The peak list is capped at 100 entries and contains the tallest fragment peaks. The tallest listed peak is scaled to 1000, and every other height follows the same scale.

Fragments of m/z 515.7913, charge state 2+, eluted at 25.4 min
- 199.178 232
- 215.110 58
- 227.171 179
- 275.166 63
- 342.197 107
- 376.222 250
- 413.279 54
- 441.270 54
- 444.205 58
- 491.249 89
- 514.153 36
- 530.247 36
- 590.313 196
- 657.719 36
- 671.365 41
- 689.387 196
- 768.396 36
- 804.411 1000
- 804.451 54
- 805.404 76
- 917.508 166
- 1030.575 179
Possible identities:
1) IIDVVDTGAK - 99%
Modified residues: none
Matched intensity: 90%
Bonds covered: 7 of 9
Protein: L-glutamate gamma-semialdehyde dehydrogenase (rocA, I7GET1)
Location: 444-453
Taxon: Mycolicibacterium smegmatis
Measured neutral mass: 1029.568 Da
Peak identities: 275.17 y3 +GAK | 376.22 y4 +T | 491.25 y5 +D | 590.31 y6 +V | 689.39 y7 +V | 804.41 y8 +D | 917.51 y9 +I | 227.17 b2 +II | 342.20 b3 +D | 441.27 b4 +V | 671.37 y7-H2O | 199.18 a2 | 413.28 a4 | 1030.58 precursor | 805.40 y8+i

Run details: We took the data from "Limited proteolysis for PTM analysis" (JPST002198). The protein sample was treated with trypsin for digestion. These spectra were measured on TripleTOF 5600.